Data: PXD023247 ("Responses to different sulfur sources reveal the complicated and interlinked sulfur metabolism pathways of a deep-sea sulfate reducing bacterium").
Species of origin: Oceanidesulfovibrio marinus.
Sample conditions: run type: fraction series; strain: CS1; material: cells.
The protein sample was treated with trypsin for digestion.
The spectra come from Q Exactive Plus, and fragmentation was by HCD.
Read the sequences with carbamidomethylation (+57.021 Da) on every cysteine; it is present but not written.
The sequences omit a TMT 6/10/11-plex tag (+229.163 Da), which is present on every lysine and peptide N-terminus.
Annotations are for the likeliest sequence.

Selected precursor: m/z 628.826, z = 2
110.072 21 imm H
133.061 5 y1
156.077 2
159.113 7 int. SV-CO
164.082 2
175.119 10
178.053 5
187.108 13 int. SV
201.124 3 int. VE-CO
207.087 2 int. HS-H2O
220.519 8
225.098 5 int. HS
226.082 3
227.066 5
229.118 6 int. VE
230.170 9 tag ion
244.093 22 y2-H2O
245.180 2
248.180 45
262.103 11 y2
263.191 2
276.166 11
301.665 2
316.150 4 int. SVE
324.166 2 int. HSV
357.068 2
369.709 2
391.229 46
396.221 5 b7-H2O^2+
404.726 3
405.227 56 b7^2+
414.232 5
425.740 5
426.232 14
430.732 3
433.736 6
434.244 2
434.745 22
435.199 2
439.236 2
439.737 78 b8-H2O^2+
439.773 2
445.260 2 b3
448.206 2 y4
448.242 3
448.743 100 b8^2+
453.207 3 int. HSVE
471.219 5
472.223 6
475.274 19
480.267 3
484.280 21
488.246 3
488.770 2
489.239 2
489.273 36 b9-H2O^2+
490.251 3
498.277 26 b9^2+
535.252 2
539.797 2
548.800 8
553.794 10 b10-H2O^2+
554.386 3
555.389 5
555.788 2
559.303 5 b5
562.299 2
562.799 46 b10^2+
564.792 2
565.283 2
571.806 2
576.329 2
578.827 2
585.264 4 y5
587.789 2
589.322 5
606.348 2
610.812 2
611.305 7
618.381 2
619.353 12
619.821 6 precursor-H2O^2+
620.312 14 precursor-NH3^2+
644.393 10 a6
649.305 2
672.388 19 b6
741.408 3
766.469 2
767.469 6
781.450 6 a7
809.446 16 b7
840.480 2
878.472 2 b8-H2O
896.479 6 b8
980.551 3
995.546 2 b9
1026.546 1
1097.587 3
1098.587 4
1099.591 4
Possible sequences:
1. AGSGGLHSVEN (secure, 99%)
Mods: only the fixed ones
Elemental formula: C49[13C]4H86N15[15N]O19
Theoretical neutral mass: 1255.6360 Da
Order not shown by the fragments: A1-S3